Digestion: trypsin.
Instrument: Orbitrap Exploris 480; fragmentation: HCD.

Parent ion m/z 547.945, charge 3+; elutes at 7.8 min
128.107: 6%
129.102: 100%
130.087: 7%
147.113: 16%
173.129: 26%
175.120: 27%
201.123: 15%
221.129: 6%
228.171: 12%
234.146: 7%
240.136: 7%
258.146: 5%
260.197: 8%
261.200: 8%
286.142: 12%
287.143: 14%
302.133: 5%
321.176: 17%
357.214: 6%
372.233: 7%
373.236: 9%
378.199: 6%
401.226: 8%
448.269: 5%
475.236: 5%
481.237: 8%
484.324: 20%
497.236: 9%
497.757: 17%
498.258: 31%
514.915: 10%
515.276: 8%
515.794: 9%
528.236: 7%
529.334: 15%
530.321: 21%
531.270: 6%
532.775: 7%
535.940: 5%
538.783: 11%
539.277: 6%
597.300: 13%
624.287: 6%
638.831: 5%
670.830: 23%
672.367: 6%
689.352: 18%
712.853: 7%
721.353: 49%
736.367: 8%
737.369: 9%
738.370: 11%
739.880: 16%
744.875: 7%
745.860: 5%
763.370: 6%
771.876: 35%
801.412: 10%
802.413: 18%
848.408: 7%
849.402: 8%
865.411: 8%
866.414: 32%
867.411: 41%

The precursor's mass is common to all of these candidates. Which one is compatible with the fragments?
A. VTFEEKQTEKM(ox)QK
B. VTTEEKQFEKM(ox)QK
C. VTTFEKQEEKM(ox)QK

Candidate C, VTTFEKQEEKM(ox)QK.

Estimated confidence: confident
Fragment assignments:
  129.102 y1-18
  721.353 y11(2+)
  771.876 y12(2+)
  173.129 a2
  670.830 y10(2+)
  689.352 b6-17
  739.880 y12-64(2+)
  147.113 y1
  201.123 b2
  597.300 y9(2+)
  481.237 y11(3+)
  532.775 y8(2+)
  130.087 y1-17
  763.370 y12-17(2+)
  638.831 y10-64(2+)
  258.146 y2-17